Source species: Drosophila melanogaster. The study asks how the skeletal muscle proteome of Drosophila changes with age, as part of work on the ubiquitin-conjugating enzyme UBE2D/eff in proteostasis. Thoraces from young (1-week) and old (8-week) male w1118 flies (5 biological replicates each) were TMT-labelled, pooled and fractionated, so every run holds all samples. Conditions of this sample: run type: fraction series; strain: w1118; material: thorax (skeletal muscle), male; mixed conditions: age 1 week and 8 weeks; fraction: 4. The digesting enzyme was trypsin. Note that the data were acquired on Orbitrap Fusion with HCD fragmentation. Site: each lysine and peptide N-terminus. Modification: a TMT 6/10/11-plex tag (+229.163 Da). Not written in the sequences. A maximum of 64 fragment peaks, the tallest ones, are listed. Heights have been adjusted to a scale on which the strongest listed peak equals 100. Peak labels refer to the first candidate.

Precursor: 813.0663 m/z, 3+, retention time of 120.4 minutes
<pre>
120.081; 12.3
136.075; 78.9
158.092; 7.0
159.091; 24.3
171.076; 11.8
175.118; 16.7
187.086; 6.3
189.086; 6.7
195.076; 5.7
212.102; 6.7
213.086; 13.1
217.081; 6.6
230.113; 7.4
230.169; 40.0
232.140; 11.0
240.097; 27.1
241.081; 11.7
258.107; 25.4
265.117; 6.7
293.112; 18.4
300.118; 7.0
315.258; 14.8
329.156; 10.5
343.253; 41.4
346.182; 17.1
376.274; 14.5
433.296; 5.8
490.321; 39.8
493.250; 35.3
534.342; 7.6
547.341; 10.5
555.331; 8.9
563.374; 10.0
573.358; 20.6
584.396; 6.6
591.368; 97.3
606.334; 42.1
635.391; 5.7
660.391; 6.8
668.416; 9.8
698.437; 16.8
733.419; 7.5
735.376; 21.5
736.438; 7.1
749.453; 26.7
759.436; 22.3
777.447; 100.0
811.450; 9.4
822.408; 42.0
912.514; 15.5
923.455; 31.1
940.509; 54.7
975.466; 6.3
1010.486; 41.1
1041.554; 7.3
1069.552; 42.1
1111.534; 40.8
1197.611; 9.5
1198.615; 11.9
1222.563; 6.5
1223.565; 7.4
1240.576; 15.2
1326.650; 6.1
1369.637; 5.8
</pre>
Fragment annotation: 777.447: b4 | 591.368: b3 | 136.075: imm. Y | 940.509: b5 | 1069.552: b6 | 606.334: y5 | 822.408: y7 | 343.253: b1 | 1010.486: y9 | 1111.534: y10 | 230.169: cleaved tag | 490.321: b2 | 493.250: y4 | 923.455: y8 | 240.097: internal EQ-H2O | 749.453: a4 | 258.107: internal EQ | 159.091: imm. W | 759.436: b4-H2O | 735.376: y6 | 573.358: b3-H2O | 293.112: internal YE | 346.182: y3 | 175.118: y1 | 912.514: a5 | 1240.576: y11 | 315.258: a1 | 120.081: imm. F | 1198.615: b7 isotope | 171.076: internal TS-H2O | 232.140: y2 | 329.156: y3-NH3 | 563.374: a3 | 1197.611: b7 | 230.113: internal EQ-CO | 1223.565: y11-H2O isotope | 1041.554: a6 | 158.092: y1-NH3 | 265.117: internal YE-CO | 189.086: internal TS | 217.081: internal SE | 1222.563: y11-H2O | 1326.650: b8
Likeliest peptide: IFTWYEQETSTSELFNGR
How sure: almost certain, 99%
PTMs: only the fixed ones | Chemical formula: C108[13C]4H162N25[15N]O35 | Calculated monoisotopic mass: 2436.1800 Da | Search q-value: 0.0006 | Species: Drosophila melanogaster | Order taken from the database: none